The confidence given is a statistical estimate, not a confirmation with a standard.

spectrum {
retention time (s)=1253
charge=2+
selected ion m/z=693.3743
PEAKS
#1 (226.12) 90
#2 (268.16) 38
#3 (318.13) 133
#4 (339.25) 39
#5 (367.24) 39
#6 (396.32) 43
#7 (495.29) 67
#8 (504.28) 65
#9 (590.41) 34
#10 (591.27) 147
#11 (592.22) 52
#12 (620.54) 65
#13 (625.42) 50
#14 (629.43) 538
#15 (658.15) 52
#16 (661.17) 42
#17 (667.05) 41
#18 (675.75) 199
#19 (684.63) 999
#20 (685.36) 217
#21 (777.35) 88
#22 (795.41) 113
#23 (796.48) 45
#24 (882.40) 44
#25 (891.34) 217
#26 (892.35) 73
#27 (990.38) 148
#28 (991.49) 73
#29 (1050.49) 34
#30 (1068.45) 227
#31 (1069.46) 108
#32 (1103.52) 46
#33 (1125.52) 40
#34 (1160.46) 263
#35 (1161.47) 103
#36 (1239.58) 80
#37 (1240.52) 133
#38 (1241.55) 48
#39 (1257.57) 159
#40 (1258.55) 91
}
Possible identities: {"KPGLVNSVSGEGNK": "almost certain"}
Mods: none; Calculated monoisotopic mass: 1384.7310 Da; Precursor error: +2.2 ppm; Intensity explained: 83%; Bond coverage: 11 of 13; Protein match: Methylcorrinoid:tetrahydrofolate methyltransferase (mtqA, P0DX08); Species: Eubacterium limosum; Order not fixed by the main ion series: S7-V8, G10-E11
Fragment matches: 318.13 is y3 +GNK, 504.28 is y5 +GE, 777.35 is y8 +SVS, 891.34 is y9 +N, 990.38 is y10 +V, 1103.52 is y11 +L, 1160.46 is y12 +G, 1257.57 is y13 +P, 629.43 is y13++, 226.12 is b2 +KP, 396.32 is b4 +GL, 495.29 is b5 +V, 795.41 is b8 +NSV, 882.40 is b9 +S, 1068.45 is b11 +GE, 1125.52 is b12 +G, 1239.58 is b13 +N, 1240.52 is y13-NH3, 1050.49 is b11-H2O, 591.27 is y6 or b6-H2O, 684.63 is prec-H2O++, 796.48 is b8 isotope, 892.35 is y9 isotope, 991.49 is y10 isotope, 1069.46 is b11 isotope, 1161.47 is y12 isotope, 1241.55 is y13-NH3 isotope, 1258.55 is y13 isotope

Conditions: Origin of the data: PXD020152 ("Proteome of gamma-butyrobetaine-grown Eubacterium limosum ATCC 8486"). Source species: Eubacterium limosum. The sample: strain: ATCC 8486; genome: CP019962.1; material: cells; treatment: gamma-butyrobetaine as growth substrate; dose: 50 mM; medium: defined anaerobic low salt medium. The protease used was trypsin. Measured on Orbitrap Fusion. Fragment m/z values are accurate only to about 0.5.